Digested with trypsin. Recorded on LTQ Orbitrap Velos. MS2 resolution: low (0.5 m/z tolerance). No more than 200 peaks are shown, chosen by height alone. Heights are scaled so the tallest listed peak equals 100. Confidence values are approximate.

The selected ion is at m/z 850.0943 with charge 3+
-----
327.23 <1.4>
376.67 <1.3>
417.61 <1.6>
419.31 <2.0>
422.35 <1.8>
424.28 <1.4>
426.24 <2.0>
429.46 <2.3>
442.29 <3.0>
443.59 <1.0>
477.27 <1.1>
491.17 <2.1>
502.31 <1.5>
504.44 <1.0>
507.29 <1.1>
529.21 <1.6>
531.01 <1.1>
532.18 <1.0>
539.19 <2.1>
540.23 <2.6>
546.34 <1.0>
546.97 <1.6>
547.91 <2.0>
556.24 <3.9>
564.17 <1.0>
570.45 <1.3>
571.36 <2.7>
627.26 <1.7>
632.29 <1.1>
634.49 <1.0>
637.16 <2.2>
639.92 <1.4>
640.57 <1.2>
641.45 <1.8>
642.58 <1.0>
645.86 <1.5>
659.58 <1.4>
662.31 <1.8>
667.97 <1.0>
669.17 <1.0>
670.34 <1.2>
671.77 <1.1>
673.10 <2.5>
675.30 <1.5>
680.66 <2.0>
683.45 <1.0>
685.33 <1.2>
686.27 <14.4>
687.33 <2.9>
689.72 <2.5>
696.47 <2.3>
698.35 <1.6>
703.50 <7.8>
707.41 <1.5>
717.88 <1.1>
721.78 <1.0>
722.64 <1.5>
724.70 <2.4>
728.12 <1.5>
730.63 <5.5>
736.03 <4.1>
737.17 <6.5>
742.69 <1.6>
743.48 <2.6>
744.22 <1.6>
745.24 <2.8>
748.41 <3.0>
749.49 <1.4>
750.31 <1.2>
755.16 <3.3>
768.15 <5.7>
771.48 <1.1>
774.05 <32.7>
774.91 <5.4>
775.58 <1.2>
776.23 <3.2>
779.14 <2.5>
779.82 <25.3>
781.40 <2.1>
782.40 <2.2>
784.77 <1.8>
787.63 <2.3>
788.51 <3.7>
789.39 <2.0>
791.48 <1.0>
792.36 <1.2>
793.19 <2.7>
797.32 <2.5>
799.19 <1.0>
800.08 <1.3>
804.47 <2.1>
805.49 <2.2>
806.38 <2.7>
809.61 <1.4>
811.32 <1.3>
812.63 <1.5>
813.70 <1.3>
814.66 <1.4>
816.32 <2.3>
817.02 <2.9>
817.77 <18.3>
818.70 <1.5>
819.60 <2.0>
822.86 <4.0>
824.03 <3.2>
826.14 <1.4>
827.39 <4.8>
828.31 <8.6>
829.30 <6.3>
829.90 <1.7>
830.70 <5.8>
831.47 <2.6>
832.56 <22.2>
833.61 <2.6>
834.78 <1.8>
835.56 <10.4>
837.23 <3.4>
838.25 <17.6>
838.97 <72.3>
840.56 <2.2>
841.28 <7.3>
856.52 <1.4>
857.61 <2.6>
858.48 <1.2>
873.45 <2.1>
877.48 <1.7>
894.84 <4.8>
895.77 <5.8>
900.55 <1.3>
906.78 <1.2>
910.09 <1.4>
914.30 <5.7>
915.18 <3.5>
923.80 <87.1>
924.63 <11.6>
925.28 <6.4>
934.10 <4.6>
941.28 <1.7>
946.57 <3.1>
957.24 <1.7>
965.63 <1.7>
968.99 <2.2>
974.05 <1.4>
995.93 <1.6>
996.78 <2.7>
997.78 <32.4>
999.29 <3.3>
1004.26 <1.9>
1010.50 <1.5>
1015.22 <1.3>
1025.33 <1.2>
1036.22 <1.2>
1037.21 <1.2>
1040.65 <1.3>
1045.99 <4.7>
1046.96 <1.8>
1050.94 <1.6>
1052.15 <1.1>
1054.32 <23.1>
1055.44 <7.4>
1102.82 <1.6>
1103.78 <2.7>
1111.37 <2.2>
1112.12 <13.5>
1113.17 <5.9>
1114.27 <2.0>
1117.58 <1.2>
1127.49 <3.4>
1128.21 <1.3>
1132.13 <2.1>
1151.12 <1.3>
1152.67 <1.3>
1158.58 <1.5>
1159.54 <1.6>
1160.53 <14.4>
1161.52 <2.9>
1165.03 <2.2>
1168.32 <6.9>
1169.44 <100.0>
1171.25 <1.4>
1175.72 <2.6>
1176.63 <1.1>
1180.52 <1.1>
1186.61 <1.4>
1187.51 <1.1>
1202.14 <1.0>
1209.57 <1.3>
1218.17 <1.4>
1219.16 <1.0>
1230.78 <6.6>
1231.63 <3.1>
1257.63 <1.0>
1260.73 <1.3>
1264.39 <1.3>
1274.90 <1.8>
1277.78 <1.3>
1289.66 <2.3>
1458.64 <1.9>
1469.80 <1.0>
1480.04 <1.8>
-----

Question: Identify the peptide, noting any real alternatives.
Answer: VLNDNFGIESGLMTTVHATTATQK
Posterior probability: 0.99

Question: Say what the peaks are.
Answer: 1289.66 = y(12) | 774.05 = y(15) 2+ | 838.25 = y(16) 2+ | 923.80 = y(18) 2+ | 1054.32 = y(20) 2+ | 779.82 = y(22) 3+ | 442.29 = b(4) | 556.24 = b(5) | 873.45 = b(8) | 686.27 = b(6)-NH3 | 687.33 = b(6)-NH3 isotope

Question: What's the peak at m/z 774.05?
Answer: The ion y(15) 2+ gives the peak at m/z 774.05; it corresponds to the last 15 residues (SGLMTTVHATTATQK), charge 2+.

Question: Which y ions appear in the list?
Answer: y12, y15, y16, y18, y20 and y22.